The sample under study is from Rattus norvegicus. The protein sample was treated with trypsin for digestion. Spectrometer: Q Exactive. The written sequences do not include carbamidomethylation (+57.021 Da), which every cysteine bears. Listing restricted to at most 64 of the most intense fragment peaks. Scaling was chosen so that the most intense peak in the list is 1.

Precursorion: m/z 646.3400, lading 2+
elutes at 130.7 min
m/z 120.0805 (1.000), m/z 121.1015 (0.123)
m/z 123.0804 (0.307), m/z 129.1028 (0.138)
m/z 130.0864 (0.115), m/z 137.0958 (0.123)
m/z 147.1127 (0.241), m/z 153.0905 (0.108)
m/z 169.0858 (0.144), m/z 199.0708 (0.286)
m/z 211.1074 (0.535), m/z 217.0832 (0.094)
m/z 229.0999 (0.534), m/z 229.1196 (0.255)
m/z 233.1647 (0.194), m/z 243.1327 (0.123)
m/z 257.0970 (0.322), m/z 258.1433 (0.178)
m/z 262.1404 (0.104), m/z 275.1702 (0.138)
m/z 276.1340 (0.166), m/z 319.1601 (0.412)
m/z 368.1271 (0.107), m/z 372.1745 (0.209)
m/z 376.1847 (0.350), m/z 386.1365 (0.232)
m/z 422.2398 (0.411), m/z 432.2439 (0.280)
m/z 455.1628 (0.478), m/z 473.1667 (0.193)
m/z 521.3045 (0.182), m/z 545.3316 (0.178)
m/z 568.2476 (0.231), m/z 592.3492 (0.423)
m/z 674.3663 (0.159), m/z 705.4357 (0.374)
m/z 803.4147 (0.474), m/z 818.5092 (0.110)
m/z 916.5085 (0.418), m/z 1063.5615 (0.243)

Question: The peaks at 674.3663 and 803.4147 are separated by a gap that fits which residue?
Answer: The gap is 129.0484, which matches glutamate (E), residue mass 129.0426.

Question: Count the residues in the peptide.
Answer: 11 amino acid residues.

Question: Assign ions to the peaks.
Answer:
147.1127 y1 +K
262.1404 y2 +D
319.1601 y3 +G
432.2439 y4 +L
545.3316 y5 +L
674.3663 y6 +E
803.4147 y7 +E
916.5085 y8 +L
1063.5615 y9 +F
229.1196 b2 +[+42.0106]-SV
376.1847 b3 +F
129.1028 y1-H2O
130.0864 y1-NH3
211.1074 b2-H2O
243.1327 internal-LE
372.1745 internal-LEE
120.0805 imm F

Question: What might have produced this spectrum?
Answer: [+42.0106]-SVFLEELLGDK, confident